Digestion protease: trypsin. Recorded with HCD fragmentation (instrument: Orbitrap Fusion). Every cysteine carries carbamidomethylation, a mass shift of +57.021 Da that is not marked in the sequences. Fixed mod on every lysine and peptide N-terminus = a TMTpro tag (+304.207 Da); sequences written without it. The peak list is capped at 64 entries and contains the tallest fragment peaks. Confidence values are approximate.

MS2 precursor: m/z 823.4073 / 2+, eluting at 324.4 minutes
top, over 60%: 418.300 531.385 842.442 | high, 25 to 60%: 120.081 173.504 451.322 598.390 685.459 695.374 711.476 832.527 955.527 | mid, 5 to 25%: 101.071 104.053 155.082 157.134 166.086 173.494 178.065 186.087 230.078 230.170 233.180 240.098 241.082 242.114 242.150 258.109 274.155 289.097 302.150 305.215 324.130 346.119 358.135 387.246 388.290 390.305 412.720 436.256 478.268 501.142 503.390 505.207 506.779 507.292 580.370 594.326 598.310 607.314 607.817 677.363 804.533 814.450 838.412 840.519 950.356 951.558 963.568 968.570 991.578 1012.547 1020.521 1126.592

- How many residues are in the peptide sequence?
  Its length is 12 residues.

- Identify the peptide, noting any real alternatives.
  IIPGFMCQGGDF (99%)

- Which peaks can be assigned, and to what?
    166.086 y1
  418.300 b1
  531.385 b2
  685.459 b4
  832.527 b5
  963.568 b6
  505.207 y5-H2O
  390.305 a1
  503.390 a2
  804.533 a5
  230.078 internal-GGD
  302.150 internal-PGF
  346.119 internal-CQG
  358.135 internal-QGGD
  101.071 Imm-Q
  104.053 Imm-M
  120.081 Imm-F
  305.215 intact tag